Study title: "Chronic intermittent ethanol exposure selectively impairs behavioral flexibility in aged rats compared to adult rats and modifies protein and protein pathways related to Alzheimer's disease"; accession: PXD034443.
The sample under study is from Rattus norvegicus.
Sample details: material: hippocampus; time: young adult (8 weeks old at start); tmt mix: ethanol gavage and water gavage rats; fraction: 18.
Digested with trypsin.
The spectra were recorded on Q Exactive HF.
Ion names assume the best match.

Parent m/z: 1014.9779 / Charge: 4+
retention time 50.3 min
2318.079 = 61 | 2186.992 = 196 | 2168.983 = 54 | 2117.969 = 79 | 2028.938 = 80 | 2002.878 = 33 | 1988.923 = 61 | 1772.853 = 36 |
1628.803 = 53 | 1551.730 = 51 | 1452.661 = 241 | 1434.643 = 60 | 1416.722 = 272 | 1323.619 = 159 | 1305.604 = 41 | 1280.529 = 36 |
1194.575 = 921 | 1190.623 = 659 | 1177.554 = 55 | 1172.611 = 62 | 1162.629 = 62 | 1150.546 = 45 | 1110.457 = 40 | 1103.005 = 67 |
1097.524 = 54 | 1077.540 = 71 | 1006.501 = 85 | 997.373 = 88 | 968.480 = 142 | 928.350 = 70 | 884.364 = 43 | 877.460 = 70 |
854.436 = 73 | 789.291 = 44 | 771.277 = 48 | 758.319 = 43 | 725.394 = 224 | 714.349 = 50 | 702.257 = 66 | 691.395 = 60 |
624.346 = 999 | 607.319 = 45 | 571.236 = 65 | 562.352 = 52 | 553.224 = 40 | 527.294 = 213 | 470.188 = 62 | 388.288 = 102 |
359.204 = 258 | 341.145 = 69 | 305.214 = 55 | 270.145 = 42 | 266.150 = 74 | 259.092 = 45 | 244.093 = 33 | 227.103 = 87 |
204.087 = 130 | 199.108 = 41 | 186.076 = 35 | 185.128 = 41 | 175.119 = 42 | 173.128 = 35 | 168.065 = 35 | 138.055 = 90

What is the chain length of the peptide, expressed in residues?
35 residues in total.

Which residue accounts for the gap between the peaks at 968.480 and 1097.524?
Measured gap 129.044 versus residue mass 129.043: a match to glutamate (E).

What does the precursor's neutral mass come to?
4055.882 Da, obtained as 4 × (m/z − 1.00728).

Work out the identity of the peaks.
ion	m/z
y1	175.119
y3	359.204
y5	527.294
y6	624.346
y7	725.394
y8	854.436
y9	968.480
y10	1097.524
y11	1194.575
y12	1323.619
y13	1452.661
y14	1551.730
b2	185.128
b7	758.319
b8	1190.623
b10	1416.722
b12	1628.803
b14	1772.853
b16	1988.923
b17	2117.969
b18^2	1103.005
b19	2318.079
y6-NH3	607.319
y11-NH3	1177.554
y12-H2O	1305.604
y13-H2O	1434.643
b8-H2O	1172.611
b18-H2O	2186.992
b19-H2O^2	1150.546
a8	1162.629
prec^2	2028.938
internal-TP	199.108
internal-PE	227.103
internal-EN	244.093
internal-EE	259.092
internal-PPA	266.150
internal-PEN	341.145
internal-EPEN	470.188
internal-EK[TMTpro]	562.352
internal-PENET	571.236
internal-EEK[TMTpro]	691.395
cleaved tag	305.214

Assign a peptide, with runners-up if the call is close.
LAEGEEEK[TMTpro]PEPDGSSEESISTVEEPENETPPAPSR
Confidence: very strong, 99%

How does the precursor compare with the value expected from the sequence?
The calculated m/z comes out at 1014.9768, for an error of +1.1 ppm.

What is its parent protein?
Heterochromatin protein 1-binding protein 3 (Hp1bp3, Q6P747), residues 57 to 91.